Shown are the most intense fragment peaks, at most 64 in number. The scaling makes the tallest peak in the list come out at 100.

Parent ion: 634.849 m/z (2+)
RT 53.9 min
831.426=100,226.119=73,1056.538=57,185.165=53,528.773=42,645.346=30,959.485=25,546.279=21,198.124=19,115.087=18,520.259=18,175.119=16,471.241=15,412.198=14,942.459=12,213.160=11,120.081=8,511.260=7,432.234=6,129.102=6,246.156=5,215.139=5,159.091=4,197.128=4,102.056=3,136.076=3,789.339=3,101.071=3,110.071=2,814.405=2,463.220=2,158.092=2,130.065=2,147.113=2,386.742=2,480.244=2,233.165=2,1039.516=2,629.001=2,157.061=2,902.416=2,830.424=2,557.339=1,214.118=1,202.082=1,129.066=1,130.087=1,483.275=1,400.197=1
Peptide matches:
1. VIPQWVNWAR	0.99
Chemical formula: C61H89N17O13
Share of listed intensity explained: 84%
Bonds covered: 8 of 9
Protein: Regulatory protein cII (Partial) (FRAAL5440, Q0REN5)
Location: 106-115
Organism: Frankia alni
Neutral mass: 1267.683 Da
Order not fixed by the main ion series: V1-I2
Labelled peaks: 175.12 [y1] | 246.16 [y2] | 432.23 [y3] | 546.28 [y4] | 645.35 [y5] | 831.43 [y6] | 959.49 [y7] | 480.24 [y7 2+] | 1056.54 [y8] | 528.77 [y8 2+] | 213.16 [b2] | 158.09 [y1-NH3] | 814.41 [y6-NH3] | 942.46 [y7-NH3] | 1039.52 [y8-NH3] | 520.26 [y8-NH3 2+] | 185.17 [a2] | 198.12 [PQ-CO internal] | 214.12 [VN internal] | 226.12 [PQ internal] | 400.20 [WVN internal] | 412.20 [PQW internal] | 101.07 [immonium Q] | 159.09 [immonium W]

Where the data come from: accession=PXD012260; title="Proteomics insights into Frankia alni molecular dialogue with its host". Derived from Frankia alni ACN14a. Sample details: strain: ACN14a. Peptides were generated by digestion with trypsin. For these measurements the instrument was Q Exactive.